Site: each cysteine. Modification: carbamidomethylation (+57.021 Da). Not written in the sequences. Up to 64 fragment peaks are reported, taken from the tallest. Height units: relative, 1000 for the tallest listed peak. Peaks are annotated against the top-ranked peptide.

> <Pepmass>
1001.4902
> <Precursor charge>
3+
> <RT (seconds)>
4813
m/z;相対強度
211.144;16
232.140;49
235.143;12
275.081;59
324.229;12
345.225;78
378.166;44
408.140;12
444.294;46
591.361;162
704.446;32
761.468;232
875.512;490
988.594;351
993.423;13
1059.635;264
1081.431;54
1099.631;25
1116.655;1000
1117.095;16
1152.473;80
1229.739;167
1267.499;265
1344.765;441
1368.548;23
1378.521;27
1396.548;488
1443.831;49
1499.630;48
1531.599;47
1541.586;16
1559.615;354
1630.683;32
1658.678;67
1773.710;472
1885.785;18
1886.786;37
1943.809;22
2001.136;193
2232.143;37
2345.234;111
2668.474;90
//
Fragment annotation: 1116.655 is y(11), 875.512 is y(8), 1396.548 is b(12), 1773.710 is b(15), 1344.765 is y(13), 1559.615 is b(13), 988.594 is y(9), 1267.499 is b(11), 1059.635 is y(10), 761.468 is y(7), 1229.739 is y(12), 591.361 is y(5), 1152.473 is b(10), 345.225 is y(3), 1658.678 is b(14), 275.081 is b(2), 1081.431 is b(9), 232.140 is y(2), 1443.831 is y(14), 444.294 is y(4), 378.166 is internal YVD, 1886.786 is b(16), 704.446 is y(6), 1630.683 is a(14), 1099.631 is y(11)-NH3, 1368.548 is a(12), 1943.809 is b(17), 1541.586 is b(13)-H2O, 408.140 is internal DEY
Peptide: NCGSFTREEADEYVDIGALNGIFVLGR 0.99
Modified residues: only the fixed ones; Precursor error: +8.2 ppm; Matched intensity: 89%; Cleavages seen: 18 of 26; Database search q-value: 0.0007; Residues the ladder does not order: N1-C2, G3-E9, G26-R27

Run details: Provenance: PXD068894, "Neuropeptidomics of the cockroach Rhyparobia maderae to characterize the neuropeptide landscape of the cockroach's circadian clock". Cleavage enzyme: trypsin. Acquisition was done on Q Exactive Plus.